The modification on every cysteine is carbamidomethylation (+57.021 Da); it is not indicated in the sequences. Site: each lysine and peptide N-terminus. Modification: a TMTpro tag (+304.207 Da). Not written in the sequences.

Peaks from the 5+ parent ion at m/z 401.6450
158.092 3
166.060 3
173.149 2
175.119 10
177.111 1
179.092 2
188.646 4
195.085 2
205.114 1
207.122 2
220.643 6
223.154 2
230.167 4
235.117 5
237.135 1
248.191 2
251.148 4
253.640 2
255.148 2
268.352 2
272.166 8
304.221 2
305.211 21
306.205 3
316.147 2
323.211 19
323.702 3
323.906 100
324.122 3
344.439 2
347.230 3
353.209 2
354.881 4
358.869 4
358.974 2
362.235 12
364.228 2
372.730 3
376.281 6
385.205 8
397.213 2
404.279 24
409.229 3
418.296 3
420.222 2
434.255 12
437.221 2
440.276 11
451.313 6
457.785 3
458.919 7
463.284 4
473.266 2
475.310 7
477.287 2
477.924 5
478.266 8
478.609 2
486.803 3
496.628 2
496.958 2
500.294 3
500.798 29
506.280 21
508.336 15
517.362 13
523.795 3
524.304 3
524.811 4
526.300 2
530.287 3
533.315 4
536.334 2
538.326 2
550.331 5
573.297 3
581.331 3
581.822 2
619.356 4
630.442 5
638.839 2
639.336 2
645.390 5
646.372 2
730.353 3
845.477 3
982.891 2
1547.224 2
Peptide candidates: {"VILHGEHAVVHGK": "firm"}
Formula: C79[13C]14H152N22[15N]4O22
Calculated mass: 2003.1926 Da
Intensity explained: 23%
Cleavages seen: 11 of 12
Observed mass: 2003.189 Da
Residues the ladder does not order: G5-E6
Marked peaks: whole tag (305.211) | y4-NH3++ (364.228) | y4++ (372.730) | a1 (376.281) | b1 (404.279) | y1 (451.313) | y6++ (457.785) | y10+++ (458.919) | b6++ (477.287) | y2 (508.336) | b2 (517.362) | b8++ (581.331) | y8-H2O++ (581.822) | y9++ (619.356) | b3 (630.442) | y3 (645.390)

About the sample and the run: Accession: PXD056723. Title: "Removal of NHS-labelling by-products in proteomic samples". The study's record names Homo sapiens and Bos taurus. Experimental condition: strain: Expi293; material: cell line tryptic peptides; treatment: Tris quench. The digestion used trypsin. Instrument: Orbitrap Ascend (fragmentation by HCD).